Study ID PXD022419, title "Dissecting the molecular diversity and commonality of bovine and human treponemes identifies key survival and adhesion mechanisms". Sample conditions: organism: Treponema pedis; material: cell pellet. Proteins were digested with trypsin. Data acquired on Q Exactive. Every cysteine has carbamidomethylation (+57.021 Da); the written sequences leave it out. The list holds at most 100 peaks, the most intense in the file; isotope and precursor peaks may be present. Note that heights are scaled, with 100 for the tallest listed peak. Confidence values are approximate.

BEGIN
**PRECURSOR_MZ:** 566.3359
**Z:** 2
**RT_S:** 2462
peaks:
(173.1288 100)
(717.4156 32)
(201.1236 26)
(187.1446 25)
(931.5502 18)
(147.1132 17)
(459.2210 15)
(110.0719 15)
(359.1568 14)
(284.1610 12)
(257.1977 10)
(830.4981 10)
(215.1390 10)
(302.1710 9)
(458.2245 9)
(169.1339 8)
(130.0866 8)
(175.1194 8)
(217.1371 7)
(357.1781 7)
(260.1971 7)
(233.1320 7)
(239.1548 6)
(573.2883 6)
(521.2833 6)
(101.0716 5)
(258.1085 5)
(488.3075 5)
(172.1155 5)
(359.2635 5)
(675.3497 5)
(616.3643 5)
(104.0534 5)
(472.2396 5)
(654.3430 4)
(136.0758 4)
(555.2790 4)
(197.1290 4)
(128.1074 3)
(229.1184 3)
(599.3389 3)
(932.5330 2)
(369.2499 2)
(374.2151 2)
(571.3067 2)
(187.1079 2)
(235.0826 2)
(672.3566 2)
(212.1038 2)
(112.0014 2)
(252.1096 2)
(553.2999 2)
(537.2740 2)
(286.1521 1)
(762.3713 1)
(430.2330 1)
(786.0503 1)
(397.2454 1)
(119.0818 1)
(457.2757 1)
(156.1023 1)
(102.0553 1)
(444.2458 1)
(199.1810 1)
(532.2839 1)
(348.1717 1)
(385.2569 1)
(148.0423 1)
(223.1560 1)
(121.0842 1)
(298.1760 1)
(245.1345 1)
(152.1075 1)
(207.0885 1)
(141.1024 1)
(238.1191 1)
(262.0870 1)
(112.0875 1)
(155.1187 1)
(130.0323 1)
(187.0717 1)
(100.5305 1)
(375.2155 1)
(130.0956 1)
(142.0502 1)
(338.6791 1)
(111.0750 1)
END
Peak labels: 147.11 is y(1) +K; 260.20 is y(2) +I; 359.26 is y(3) +V; 488.31 is y(4) +E; 616.36 is y(5) +Q; 717.42 is y(6) +T; 830.50 is y(7) +L; 931.55 is y(8) +T; 201.12 is b(2) +SL; 302.17 is b(3) +T; 130.09 is y(1)-NH3; 599.34 is y(5)-NH3; 457.28 is y(8)-H2O²⁺; 284.16 is b(3)-H2O; 397.25 is b(4)-H2O; 173.13 is a(2); 187.14 is internal LT-CO; 197.13 is internal LT-H2O; 215.14 is internal LT; 229.12 is internal EV; 258.11 is internal QE; 357.18 is internal QEV; 359.16 is internal TQE; 444.25 is internal TLTQ; 458.22 is internal TQEV; 472.24 is internal LTQE; 101.07 is imm(Q); 102.06 is imm(E)
First choice: SLTLTQEVIK
ID confidence: confident, 99%
Alternative assignments: none
Modifications: none; Molecular formula: C50H90N12O17; Monoisotopic mass: 1130.6547 Da; Precursor error: +2.3 ppm; Share of listed intensity explained: 67%; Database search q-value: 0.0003; Source protein: Signal peptide peptidase SppA (sppA, S5ZZ90); Residues: 555-564; Precursor neutral mass: 1130.657 Da; Order not fixed by the main ion series: S1-L2